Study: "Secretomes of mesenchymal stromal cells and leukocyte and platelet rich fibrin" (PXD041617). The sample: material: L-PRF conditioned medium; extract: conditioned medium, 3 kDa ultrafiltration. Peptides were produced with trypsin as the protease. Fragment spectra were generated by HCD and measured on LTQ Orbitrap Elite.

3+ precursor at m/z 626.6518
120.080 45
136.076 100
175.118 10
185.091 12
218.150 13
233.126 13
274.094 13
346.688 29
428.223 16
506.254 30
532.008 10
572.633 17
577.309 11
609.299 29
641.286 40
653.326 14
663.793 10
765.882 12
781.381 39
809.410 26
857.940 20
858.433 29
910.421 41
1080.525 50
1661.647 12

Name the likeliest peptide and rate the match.
1) YPSLSLHGIEGAFSGSGAK - 0.99

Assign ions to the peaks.
120.080: immonium F, 136.076: immonium Y, 185.091: internal PS, 218.150: y2, 233.126: a2, 428.223: b8++, 506.254: y6, 609.299: y13++, 653.326: y7, 781.381: y9, 809.410: y17++, 857.940: y18++, 910.421: y10, 1080.525: y12

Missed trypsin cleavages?
None.

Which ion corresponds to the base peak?
The ion at m/z 136.076 is immonium Y, corresponding to the immonium ion of tyrosine.

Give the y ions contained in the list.
y2, y6, y7, y9, y10, y12, y13, y17 and y18.